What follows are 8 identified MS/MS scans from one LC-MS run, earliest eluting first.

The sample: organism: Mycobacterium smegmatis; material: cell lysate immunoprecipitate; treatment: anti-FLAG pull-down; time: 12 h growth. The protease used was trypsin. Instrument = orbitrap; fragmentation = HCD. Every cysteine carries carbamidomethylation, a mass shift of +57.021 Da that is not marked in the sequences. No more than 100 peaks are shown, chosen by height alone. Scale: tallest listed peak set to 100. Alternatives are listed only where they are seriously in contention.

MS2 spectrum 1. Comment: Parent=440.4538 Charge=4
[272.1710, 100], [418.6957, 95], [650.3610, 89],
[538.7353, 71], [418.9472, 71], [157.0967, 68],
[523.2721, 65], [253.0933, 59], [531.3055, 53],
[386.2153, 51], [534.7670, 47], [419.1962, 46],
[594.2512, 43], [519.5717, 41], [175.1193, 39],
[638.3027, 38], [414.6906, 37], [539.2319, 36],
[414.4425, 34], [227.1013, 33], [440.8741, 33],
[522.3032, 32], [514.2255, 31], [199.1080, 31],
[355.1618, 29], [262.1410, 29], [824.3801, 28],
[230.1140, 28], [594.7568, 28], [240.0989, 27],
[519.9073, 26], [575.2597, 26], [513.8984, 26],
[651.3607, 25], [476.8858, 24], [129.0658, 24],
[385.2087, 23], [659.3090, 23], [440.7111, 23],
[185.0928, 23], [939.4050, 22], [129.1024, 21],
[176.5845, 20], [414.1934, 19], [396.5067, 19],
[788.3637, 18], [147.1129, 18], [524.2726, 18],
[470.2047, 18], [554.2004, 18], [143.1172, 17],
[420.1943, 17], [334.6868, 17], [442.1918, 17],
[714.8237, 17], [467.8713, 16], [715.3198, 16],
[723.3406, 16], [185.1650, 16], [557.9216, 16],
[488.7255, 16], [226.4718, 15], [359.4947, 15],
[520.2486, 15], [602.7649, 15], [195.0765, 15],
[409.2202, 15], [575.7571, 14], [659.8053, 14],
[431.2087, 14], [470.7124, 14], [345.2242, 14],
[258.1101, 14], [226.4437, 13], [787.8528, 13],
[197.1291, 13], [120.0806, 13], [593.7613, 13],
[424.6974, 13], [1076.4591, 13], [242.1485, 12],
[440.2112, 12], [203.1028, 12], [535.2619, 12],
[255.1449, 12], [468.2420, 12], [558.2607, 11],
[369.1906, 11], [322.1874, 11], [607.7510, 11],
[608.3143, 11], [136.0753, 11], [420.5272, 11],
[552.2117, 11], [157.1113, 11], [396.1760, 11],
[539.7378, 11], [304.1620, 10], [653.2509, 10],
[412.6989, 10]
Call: SPEQIQHDWDHNPR [99%]
Precursor mass error: -0.5 ppm | Measured neutral mass: 1757.786 Da
Peak annotations:
| m/z | ion |
|---|---|
| 157.0967 | a2 |
| 175.1193 | y1 |
| 185.0928 | b2 |
| 255.1449 | y2-17 |
| 262.1410 | y4^2 |
| 272.1710 | y2 |
| 355.1618 | internal PEQ |
| 359.4947 | y8^3 |
| 369.1906 | y3-17 |
| 386.2153 | y3 |
| 412.6989 | y6^2 |
| 418.6957 | y13^4 |
| 418.9472 | y13^4+i |
| 419.1962 | y13^4+2i |
| 442.1918 | b4 |
| 468.2420 | internal PEQI |
| 470.2047 | y7^2 |
| 523.2721 | y4 |
| 524.2726 | y4+i |
| 538.7353 | y8^2 |
| 539.2319 | y8^2+i |
| 539.7378 | y8^2+2i |
| 554.2004 | internal HDWD |
| 557.9216 | y13^3 |
| 558.2607 | y13^3+i |
| 593.7613 | y9-18^2 |
| 594.2512 | y9-17^2 |
| 594.7568 | y9-17^2+i |
| 602.7649 | y9^2 |
| 638.3027 | y5 |
| 659.3090 | y10^2 |
| 659.8053 | y10^2+i |
| 714.8237 | y11-17^2 |
| 715.3198 | y11-17^2+i |
| 723.3406 | y11^2 |
| 787.8528 | y12^2 |
| 824.3801 | y6 |
| 939.4050 | y7 |
| 1076.4591 | y8 |

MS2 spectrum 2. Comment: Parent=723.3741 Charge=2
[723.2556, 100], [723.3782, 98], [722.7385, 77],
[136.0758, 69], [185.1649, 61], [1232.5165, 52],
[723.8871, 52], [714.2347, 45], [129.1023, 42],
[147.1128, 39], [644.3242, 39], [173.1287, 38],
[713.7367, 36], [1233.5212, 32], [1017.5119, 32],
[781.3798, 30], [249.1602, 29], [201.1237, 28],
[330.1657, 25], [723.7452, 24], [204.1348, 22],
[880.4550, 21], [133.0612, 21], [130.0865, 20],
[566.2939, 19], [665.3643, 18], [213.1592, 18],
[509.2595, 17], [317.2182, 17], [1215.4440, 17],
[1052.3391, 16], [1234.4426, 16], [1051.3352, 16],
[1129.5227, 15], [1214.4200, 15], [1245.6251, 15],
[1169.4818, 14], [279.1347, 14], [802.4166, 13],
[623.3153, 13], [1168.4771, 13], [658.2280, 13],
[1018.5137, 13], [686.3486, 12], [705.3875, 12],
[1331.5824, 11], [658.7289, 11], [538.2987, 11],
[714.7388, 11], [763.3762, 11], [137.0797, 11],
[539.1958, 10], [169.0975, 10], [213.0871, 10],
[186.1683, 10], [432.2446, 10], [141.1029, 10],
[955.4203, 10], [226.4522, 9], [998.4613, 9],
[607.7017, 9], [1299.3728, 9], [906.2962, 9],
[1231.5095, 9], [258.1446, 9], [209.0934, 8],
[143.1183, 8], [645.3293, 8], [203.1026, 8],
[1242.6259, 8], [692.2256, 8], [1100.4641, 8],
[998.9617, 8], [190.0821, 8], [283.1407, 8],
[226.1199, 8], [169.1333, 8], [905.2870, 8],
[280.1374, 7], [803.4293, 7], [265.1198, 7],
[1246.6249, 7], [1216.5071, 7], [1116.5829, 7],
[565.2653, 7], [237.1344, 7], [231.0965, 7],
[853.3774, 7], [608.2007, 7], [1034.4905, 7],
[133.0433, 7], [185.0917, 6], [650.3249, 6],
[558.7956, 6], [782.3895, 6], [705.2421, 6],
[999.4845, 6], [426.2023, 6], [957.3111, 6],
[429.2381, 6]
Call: TVEVHVHPDDLGK [99%]
Precursor mass error: +1.8 ppm | Measured neutral mass: 1444.734 Da
Peak annotations:
| m/z | ion |
|---|---|
| 129.1023 | y1-18 |
| 130.0865 | y1-17 |
| 147.1128 | y1 |
| 173.1287 | a2 |
| 201.1237 | b2 |
| 204.1348 | y2 |
| 317.2182 | y3 |
| 330.1657 | b3 |
| 429.2381 | b4 |
| 432.2446 | y4 |
| 509.2595 | y9^2 |
| 538.2987 | a5 |
| 558.7956 | y10^2 |
| 565.2653 | b10^2 |
| 566.2939 | b5 |
| 623.3153 | y11^2 |
| 644.3242 | y6 |
| 645.3293 | y6+i |
| 650.3249 | b12^2 |
| 665.3643 | b6 |
| 723.3782 | precursor^2 |
| 763.3762 | y7-18 |
| 781.3798 | y7 |
| 782.3895 | y7+i |
| 802.4166 | b7 |
| 880.4550 | y8 |
| 1017.5119 | y9 |
| 1018.5137 | y9+i |
| 1116.5829 | y10 |
| 1129.5227 | b10 |
| 1242.6259 | b11 |
| 1245.6251 | y11 |
| 1246.6249 | y11+i |

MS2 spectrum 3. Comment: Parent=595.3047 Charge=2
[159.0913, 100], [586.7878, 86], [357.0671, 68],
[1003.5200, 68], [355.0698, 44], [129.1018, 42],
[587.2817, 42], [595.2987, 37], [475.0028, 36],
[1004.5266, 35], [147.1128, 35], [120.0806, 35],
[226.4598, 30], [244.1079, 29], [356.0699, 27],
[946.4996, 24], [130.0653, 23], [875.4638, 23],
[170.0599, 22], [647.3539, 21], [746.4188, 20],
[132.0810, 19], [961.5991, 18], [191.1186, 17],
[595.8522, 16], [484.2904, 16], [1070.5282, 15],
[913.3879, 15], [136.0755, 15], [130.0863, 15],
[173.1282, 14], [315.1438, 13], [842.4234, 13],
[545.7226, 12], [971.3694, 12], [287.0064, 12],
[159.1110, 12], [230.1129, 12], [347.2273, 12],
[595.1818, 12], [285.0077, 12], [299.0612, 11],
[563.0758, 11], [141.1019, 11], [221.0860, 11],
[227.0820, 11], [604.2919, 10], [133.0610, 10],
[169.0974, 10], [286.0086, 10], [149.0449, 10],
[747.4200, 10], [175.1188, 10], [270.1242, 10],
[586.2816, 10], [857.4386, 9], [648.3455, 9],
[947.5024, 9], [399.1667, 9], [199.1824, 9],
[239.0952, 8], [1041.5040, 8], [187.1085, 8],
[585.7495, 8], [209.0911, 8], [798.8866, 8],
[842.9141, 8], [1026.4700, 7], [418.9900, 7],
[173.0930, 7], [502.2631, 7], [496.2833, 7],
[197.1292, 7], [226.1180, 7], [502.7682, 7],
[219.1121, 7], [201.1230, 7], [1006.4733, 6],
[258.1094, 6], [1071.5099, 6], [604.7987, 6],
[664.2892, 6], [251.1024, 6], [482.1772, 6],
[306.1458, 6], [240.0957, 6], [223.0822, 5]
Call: WGAEVYHSLK [99%]
Precursor mass error: +1.8 ppm | Measured neutral mass: 1188.595 Da
Peak annotations:
| m/z | ion |
|---|---|
| 129.1018 | y1-18 |
| 130.0863 | y1-17 |
| 136.0755 | Y immonium |
| 147.1128 | y1 |
| 159.0913 | W immonium |
| 240.0957 | internal GAE-18 |
| 244.1079 | b2 |
| 258.1094 | internal GAE |
| 315.1438 | b3 |
| 347.2273 | y3 |
| 484.2904 | y4 |
| 502.2631 | y9^2 |
| 502.7682 | y9^2+i |
| 586.7878 | precursor-17^2 |
| 595.2987 | precursor^2 |
| 647.3539 | y5 |
| 746.4188 | y6 |
| 747.4200 | y6+i |
| 875.4638 | y7 |
| 946.4996 | y8 |
| 947.5024 | y8+i |
| 1003.5200 | y9 |
| 1004.5266 | y9+i |

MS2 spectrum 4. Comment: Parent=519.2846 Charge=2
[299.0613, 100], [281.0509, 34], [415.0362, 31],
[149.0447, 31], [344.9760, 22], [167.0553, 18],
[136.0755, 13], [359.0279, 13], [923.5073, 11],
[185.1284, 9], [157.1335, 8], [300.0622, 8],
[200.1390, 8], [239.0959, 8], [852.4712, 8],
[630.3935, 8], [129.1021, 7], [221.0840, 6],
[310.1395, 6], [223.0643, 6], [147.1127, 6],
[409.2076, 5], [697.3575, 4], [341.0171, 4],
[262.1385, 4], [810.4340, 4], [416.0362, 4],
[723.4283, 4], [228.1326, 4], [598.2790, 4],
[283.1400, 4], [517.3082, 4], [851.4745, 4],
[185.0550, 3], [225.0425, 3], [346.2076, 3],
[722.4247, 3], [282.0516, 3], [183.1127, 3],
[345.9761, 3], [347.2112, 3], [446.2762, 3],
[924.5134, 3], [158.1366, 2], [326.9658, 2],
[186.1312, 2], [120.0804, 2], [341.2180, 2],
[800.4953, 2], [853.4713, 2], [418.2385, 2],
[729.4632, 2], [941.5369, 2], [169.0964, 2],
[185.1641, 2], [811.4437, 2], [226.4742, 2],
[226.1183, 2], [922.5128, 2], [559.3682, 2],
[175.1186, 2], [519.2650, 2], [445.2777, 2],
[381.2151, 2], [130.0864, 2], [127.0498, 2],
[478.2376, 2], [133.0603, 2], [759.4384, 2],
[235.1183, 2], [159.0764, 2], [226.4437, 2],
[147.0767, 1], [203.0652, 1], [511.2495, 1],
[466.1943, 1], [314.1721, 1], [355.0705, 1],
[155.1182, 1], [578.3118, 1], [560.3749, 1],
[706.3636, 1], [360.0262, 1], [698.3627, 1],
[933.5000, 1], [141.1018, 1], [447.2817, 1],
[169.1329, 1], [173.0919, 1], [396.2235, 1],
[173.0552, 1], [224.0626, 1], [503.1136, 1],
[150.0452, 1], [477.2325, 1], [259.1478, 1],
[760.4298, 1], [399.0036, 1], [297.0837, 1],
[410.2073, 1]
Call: NLLVSYSNK [90%]
Precursor mass error: -0.6 ppm | Measured neutral mass: 1036.555 Da
Peak annotations:
| m/z | ion |
|---|---|
| 129.1021 | y1-18 |
| 130.0864 | y1-17 |
| 136.0755 | Y immonium |
| 147.1127 | y1 |
| 200.1390 | a2 |
| 228.1326 | b2 |
| 341.2180 | b3 |
| 511.2495 | y4 |
| 598.2790 | y5 |
| 697.3575 | y6 |
| 698.3627 | y6+i |
| 810.4340 | y7 |
| 811.4437 | y7+i |
| 923.5073 | y8 |
| 924.5134 | y8+i |
Likely interfering peptide: IAEYLVAQK, 2+, precursor 517.80. Ions: b2 185.1284, b3 314.1721, y3 346.2076, y4 445.2777, b4 477.2325

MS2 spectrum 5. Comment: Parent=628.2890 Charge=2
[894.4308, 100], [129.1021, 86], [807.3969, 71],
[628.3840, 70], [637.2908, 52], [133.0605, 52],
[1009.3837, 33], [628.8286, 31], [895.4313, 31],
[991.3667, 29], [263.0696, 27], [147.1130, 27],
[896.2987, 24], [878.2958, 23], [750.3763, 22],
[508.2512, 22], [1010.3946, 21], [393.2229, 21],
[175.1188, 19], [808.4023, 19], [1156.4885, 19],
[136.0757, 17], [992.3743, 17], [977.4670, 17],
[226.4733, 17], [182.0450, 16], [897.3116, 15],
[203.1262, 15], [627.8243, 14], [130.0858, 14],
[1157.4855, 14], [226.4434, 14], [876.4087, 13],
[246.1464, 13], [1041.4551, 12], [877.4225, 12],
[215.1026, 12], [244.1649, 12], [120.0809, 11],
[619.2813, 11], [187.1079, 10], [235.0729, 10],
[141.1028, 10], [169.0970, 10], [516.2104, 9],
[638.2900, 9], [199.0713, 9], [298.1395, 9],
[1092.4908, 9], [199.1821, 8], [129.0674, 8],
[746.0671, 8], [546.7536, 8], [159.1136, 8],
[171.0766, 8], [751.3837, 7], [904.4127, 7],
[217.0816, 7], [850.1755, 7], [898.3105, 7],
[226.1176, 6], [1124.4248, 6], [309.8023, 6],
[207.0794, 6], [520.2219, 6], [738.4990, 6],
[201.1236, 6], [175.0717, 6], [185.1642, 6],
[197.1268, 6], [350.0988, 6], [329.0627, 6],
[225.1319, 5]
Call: VDM[Oxidation]SGIEDFAR [90%]
Precursor mass error: +6.7 ppm | Measured neutral mass: 1254.563 Da
Peak annotations:
| m/z | ion |
|---|---|
| 120.0809 | F immonium |
| 175.1188 | y1 |
| 187.1079 | a2 |
| 215.1026 | b2 |
| 298.1395 | b3-64 |
| 350.0988 | internal DM[Oxidation]S |
| 393.2229 | y3 |
| 508.2512 | y4 |
| 619.2813 | b6 |
| 637.2908 | y5 |
| 638.2900 | y5+i |
| 750.3763 | y6 |
| 751.3837 | y6+i |
| 807.3969 | y7 |
| 808.4023 | y7+i |
| 876.4087 | y8-18 |
| 894.4308 | y8 |
| 895.4313 | y8+i |
| 977.4670 | y9-64 |
| 1041.4551 | y9 |
| 1092.4908 | y10-64 |
| 1156.4885 | y10 |
| 1157.4855 | y10+i |

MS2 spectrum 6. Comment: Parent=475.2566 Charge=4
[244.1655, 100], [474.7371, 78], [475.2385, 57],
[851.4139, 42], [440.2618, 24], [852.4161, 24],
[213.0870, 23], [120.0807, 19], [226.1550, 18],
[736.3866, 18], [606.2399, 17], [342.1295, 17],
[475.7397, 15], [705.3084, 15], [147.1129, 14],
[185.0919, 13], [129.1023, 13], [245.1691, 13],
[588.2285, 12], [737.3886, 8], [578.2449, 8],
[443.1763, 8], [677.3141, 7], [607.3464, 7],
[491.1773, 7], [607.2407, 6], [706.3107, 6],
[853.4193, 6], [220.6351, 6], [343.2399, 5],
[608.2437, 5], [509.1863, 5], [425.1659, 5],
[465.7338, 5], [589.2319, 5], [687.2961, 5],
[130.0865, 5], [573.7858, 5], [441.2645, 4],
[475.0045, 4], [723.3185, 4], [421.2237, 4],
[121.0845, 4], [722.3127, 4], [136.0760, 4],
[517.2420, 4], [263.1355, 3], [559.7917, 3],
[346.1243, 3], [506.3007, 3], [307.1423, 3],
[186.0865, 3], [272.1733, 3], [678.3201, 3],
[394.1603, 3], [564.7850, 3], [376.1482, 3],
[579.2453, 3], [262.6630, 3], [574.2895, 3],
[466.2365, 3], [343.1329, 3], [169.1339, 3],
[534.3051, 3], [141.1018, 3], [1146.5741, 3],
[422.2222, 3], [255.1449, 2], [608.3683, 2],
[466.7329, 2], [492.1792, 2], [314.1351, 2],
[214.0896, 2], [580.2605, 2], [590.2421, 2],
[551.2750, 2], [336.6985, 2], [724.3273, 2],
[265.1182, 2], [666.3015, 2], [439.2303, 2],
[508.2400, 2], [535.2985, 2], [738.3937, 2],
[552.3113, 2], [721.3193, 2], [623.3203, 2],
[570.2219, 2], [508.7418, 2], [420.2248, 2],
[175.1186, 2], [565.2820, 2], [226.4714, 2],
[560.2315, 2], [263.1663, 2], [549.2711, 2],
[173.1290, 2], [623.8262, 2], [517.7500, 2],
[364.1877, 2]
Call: GQFPHHLDTLVNVPAPR [90%]
Precursor mass error: +0.8 ppm | Measured neutral mass: 1896.997 Da
Peak annotations:
| m/z | ion |
|---|---|
| 120.0807 | F immonium |
| 121.0845 | F immonium+i |
| 175.1186 | y1 |
| 186.0865 | b2 |
| 220.6351 | y4^2 |
| 255.1449 | y2-17 |
| 272.1733 | y2 |
| 440.2618 | y4 |
| 441.2645 | y4+i |
| 508.2400 | b9-18^2 |
| 508.7418 | b9-18^2+i |
| 517.2420 | b9^2 |
| 564.7850 | b10-18^2 |
| 565.2820 | b10-18^2+i |
| 573.7858 | b10^2 |
| 574.2895 | b10^2+i |
| 623.3203 | b11^2 |
| 623.8262 | b11^2+i |
| 687.2961 | b6-17 |
| 1146.5741 | b10 |
Likely interfering peptide: SLHTLFGDELCK, 3+, precursor 473.90. Ions: y1 147.1129, y2 307.1423, y3 420.2248, b4 439.2303, y4 549.2711, b5 552.3113, y6 721.3193

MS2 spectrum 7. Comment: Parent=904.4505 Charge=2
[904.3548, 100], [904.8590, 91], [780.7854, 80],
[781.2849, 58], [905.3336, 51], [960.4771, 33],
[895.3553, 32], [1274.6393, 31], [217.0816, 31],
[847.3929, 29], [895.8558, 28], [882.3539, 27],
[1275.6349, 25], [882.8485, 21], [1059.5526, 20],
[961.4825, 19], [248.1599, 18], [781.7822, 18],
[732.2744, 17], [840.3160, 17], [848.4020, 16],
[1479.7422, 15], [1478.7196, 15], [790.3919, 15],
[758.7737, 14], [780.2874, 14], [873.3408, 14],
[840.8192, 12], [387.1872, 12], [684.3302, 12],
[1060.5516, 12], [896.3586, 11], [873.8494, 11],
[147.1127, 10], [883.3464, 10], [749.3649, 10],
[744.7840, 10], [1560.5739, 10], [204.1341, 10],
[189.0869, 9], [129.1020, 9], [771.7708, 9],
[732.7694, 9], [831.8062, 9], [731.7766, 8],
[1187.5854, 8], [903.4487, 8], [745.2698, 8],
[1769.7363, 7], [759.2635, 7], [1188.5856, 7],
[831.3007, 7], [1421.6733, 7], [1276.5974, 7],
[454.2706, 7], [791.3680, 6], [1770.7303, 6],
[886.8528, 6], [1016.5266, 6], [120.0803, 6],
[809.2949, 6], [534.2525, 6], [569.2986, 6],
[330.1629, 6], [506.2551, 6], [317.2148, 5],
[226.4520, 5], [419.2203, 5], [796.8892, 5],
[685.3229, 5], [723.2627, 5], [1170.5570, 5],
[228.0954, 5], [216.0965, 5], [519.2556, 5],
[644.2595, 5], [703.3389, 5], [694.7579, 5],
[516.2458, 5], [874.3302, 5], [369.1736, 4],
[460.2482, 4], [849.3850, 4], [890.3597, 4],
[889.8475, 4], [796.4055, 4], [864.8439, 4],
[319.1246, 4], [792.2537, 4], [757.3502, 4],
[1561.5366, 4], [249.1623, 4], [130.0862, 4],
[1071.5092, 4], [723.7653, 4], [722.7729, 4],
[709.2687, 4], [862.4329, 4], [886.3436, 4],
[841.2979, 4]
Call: SEIGFSQVLYDDHIGK [99%]
Precursor mass error: +4.2 ppm | Measured neutral mass: 1806.886 Da
Peak annotations:
| m/z | ion |
|---|---|
| 120.0803 | F immonium |
| 129.1020 | y1-18 |
| 130.0862 | y1-17 |
| 147.1127 | y1 |
| 189.0869 | a2 |
| 204.1341 | y2 |
| 217.0816 | b2 |
| 317.2148 | y3 |
| 330.1629 | b3 |
| 369.1736 | b4-18 |
| 387.1872 | b4 |
| 454.2706 | y4 |
| 506.2551 | a5 |
| 516.2458 | b5-18 |
| 534.2525 | b5 |
| 569.2986 | y5 |
| 684.3302 | y6 |
| 796.4055 | y14^2 |
| 847.3929 | y7 |
| 848.4020 | y7+i |
| 960.4771 | y8 |
| 961.4825 | y8+i |
| 1059.5526 | y9 |
| 1060.5516 | y9+i |
| 1170.5570 | y10-17 |
| 1187.5854 | y10 |
| 1188.5856 | y10+i |
| 1274.6393 | y11 |
| 1275.6349 | y11+i |
| 1421.6733 | y12 |
| 1478.7196 | y13 |

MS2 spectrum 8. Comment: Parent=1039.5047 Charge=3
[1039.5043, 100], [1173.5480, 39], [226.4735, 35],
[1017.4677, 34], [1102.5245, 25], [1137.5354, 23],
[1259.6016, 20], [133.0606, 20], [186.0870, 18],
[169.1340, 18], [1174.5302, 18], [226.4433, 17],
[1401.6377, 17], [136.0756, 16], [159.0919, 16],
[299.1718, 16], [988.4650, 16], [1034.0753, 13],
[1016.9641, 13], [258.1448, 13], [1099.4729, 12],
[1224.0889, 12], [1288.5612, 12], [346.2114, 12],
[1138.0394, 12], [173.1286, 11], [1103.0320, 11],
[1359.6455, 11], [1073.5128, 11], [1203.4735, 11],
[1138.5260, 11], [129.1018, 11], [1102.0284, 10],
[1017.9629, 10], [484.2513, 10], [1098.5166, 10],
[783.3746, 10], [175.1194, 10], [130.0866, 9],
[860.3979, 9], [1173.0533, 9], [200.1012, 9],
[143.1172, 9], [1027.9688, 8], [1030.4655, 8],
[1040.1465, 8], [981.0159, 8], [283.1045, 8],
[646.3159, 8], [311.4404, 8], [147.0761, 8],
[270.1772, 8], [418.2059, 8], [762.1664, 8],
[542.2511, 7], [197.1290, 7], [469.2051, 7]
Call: SIGAAEAATAAGIGPSYNILDGFEGHLDENR [90%]
Precursor mass error: +2.4 ppm | Measured neutral mass: 3115.492 Da
Peak annotations:
| m/z | ion |
|---|---|
| 136.0756 | Y immonium |
| 173.1286 | a2 |
| 175.1194 | y1 |
| 200.1012 | internal GAA |
| 258.1448 | b3 |
| 299.1718 | internal AGIG |
| 418.2059 | y3 |
| 646.3159 | y5 |
| 783.3746 | y6 |
| 988.4650 | y17^2 |
| 1016.9641 | y18^2 |
| 1039.5043 | precursor^3 |
| 1073.5128 | y19^2 |
| 1098.5166 | y9-18 |
| 1099.4729 | y9-17 |
| 1102.0284 | y20^2 |
| 1102.5245 | y20^2+i |
| 1103.0320 | y20^2+2i |
| 1137.5354 | y21^2 |
| 1138.0394 | y21^2+i |
| 1173.0533 | y22^2 |
| 1173.5480 | y10 |
| 1288.5612 | y11 |
| 1401.6377 | y12 |